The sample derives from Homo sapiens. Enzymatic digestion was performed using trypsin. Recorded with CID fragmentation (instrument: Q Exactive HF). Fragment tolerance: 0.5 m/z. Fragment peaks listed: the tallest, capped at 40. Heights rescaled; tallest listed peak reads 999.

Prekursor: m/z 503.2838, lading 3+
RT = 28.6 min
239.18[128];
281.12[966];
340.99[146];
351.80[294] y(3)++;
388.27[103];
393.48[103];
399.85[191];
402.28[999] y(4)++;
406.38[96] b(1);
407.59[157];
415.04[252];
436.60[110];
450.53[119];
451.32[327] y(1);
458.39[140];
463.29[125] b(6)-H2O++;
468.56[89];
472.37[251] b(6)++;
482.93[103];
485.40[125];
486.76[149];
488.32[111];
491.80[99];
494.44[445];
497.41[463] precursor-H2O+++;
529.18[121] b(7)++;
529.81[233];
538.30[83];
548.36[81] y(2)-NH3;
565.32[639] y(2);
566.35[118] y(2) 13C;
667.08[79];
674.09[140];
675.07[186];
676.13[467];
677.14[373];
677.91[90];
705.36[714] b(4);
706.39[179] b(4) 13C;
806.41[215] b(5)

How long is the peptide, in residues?
8 amino acid residues.

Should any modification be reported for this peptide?
Yes. Modification(s): a TMTpro tag on the N-terminus and a TMTpro tag on K8.

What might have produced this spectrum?
(+304.21)-TPSDTHNK(+304.21)
Match confidence: 98%

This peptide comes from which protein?
Protein lin-37 homolog (LIN37, Q96GY3), residues 47 to 54.